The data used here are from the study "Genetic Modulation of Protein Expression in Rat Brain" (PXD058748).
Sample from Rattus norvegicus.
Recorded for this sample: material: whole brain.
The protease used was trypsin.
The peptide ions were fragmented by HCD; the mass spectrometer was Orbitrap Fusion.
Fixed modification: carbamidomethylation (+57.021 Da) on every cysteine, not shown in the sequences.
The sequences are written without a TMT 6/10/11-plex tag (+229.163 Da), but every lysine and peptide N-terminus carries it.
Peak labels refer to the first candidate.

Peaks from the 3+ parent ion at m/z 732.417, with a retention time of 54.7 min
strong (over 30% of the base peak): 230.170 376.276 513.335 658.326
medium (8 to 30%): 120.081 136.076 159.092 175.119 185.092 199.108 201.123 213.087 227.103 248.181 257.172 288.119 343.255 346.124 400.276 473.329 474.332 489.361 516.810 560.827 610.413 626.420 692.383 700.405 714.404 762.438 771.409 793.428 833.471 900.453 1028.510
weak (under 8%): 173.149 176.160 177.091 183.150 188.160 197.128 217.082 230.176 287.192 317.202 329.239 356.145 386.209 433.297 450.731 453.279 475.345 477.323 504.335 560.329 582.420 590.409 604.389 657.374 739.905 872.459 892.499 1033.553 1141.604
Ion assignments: 376.276 = y1; 513.335 = y2; 257.172 = y2++; 626.420 = y3; 317.202 = b1; 658.326 = b4; 771.409 = b5; 900.453 = b6; 1028.510 = b7; 1141.604 = b8; 872.459 = a6; 230.170 = whole tag
Peptide matches:
1. SPEDLEQISEVLIHK (99%)
Chemical formula: C92[13C]8H165N21[15N]2O31 | Share of listed intensity explained: 42% | Cleavages seen: 9 of 14 | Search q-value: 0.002 | From protein: Sortilin-related VPS10 domain containing receptor 1 (Sorcs1, A0A8I6AEA1) | Protein positions: 1049-1063